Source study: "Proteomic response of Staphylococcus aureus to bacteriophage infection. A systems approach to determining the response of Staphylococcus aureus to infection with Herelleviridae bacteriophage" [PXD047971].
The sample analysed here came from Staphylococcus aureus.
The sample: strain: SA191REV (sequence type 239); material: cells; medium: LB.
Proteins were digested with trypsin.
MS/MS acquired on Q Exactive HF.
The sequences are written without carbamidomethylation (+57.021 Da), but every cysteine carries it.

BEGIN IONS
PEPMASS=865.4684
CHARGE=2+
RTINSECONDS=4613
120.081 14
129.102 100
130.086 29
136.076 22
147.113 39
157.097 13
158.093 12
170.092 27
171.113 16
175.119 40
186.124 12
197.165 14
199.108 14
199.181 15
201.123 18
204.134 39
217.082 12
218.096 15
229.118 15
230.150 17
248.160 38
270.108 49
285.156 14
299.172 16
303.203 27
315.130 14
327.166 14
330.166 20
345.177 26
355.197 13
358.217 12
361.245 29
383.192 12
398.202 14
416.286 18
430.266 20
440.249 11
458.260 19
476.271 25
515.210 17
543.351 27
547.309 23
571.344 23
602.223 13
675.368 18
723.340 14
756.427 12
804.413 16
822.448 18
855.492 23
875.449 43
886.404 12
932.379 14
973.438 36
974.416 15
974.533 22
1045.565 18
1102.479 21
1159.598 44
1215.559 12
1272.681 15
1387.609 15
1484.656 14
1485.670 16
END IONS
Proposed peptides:
- KTDLINAVAEQADLTK	99%
Modifications: none
Mass error: -2.0 ppm
Bond coverage: 13 of 15
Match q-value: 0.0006
Source protein: DNA-binding protein HU (hup, Q99U17)
Location: 3-18
Order not shown by the fragments: K1-T2, N6-A7
Peak annotations:
- y(1)-H2O, 129.102
- y(1)-NH3, 130.086
- y(1), 147.113
- b(2), 230.150
- y(2), 248.160
- int. NAV, 285.156
- int. INA, 299.172
- int. QAD, 315.130
- b(3)-H2O, 327.166
- int. TDL, 330.166
- b(3), 345.177
- y(3), 361.245
- a(4), 430.266
- b(4)-H2O, 440.249
- b(4), 458.260
- y(4), 476.271
- a(5), 543.351
- y(5), 547.309
- b(5), 571.344
- y(6), 675.368
- b(7), 756.427
- y(7), 804.413
- b(8), 855.492
- y(8), 875.449
- y(11), 1159.598
- y(12), 1272.681